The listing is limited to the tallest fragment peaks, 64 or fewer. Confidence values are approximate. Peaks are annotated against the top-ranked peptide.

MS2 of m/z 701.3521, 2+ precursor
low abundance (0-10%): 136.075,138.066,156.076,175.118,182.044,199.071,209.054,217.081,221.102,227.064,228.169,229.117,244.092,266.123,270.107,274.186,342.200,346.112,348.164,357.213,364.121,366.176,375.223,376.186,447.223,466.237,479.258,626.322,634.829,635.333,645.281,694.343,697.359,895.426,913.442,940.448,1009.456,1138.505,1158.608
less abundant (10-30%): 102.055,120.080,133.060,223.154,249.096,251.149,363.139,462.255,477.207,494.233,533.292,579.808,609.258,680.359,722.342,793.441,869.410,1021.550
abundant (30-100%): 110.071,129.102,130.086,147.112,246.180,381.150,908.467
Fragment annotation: y1 = 147.112; y2 = 246.180; y3 = 375.223; y4 = 462.255; y5 = 533.292; y6 = 680.359; y7 = 793.441; y8 = 908.467; y9 = 1021.550; y10 = 1158.608; y10^2 = 579.808; b2 = 244.092; b3 = 381.150; b4 = 494.233; b5 = 609.258; b6 = 722.342; b7 = 869.410; b8 = 940.448; y1-18 = 129.102; y1-17 = 130.086; y2-18 = 228.169; y3-18 = 357.213; y11-18^2 = 634.829; b2-17 = 227.064; b3-18 = 363.139; b3-17 = 364.121; b4-17 = 477.207; b10-18 = 1138.505; a4 = 466.237; internal-SE-18 = 199.071; internal-SE = 217.081; internal-HL-28 = 223.154; internal-LD = 229.117; internal-HL = 251.149; internal-QH = 266.123; internal-LDL = 342.200; internal-HLD = 366.176; internal-DLF = 376.186; internal-DLFA = 447.223; internal-HLDL = 479.258; immonium E = 102.055; immonium H = 110.071; immonium F = 120.080; y11-18^2 13C = 635.333
Matches:
- DQHLDLFASEVK (prob. 99%)
PTMs: none
Formula: C62H96N16O21
Calculated monoisotopic mass: 1400.6936 Da
Precursor error: -2.8 ppm
Measured neutral mass: 1400.690 Da
Residues the ladder does not order: D1-Q2

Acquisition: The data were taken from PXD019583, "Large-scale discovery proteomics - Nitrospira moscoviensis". Sample from Nitrospira moscoviensis. Digestion was done with trypsin. Note that the instrument was Q Exactive.